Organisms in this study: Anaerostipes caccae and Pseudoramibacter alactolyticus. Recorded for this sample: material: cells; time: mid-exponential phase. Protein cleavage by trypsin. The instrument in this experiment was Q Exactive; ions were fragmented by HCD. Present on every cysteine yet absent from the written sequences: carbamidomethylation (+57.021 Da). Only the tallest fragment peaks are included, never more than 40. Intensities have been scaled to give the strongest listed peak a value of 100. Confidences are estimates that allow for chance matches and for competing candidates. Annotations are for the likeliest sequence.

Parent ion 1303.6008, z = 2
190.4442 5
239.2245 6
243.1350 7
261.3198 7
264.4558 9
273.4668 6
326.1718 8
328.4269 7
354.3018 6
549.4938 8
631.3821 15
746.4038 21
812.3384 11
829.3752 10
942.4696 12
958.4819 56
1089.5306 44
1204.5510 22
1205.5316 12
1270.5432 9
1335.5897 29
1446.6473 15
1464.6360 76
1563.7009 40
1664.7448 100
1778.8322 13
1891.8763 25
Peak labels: {"631.3821": "y5+", "746.4038": "y6+ +D", "958.4819": "y8+ +PD", "1089.5306": "y9+ +M", "1204.5510": "y10+ +D", "1335.5897": "y11+ +M", "1464.6360": "y12+ +E", "1563.7009": "y13+ +V", "1664.7448": "y14+ +T", "1891.8763": "y16+ +NI", "829.3752": "b8+", "326.1718": "b3-H2O+", "812.3384": "b8-NH3+", "243.1350": "internal-IE"}
Hits: {"ITEADGQNITVEMDMPDDIEITR": 0.99}
Monoisotopic mass: 2605.1887 Da
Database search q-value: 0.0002
From protein: Electron transfer flavoprotein small subunit (ANACAC_01351, B0MCQ9)
Taxon: Anaerostipes caccae
Residues the ladder does not order: I1-Q7, P16-D17, I19-R23